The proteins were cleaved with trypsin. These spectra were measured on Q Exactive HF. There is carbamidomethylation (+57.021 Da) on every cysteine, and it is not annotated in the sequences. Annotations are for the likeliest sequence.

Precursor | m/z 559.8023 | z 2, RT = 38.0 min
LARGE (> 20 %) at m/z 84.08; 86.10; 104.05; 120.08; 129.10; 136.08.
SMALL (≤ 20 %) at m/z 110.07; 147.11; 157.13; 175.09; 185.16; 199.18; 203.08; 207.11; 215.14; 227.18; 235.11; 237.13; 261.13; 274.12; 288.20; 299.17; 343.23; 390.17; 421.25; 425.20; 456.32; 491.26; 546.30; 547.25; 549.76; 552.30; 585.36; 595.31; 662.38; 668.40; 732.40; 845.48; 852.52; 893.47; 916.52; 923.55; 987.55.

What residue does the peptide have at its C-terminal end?
Residue: lysine (K).

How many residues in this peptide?
Residues: 10.

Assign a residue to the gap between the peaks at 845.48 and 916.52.
With a residue mass of 71.04, alanine (A) matches the gap of 71.04.

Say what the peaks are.
147.11: y1; 343.23: y3; 456.32: y4; 585.36: y5; 732.40: y6; 845.48: y7; 916.52: y8; 987.55: y9; 203.08: b2; 274.12: b3; 129.10: y1-18; 668.40: y6-64; 852.52: y8-64; 923.55: y9-64; 175.09: a2; 261.13: int(LM[Oxidation]); 390.17: int(LM[Oxidation]E); 84.08: imm K-17; 86.10: imm L/I; 104.05: imm M

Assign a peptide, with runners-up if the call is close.
MAALM[Oxidation]ELPVK
Posterior probability: 0.99
Alternative assignments: none close

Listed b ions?
b2 and b3.

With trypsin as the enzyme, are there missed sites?
No missed cleavages.

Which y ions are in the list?
y1, y3, y4, y5, y6, y7, y8 and y9.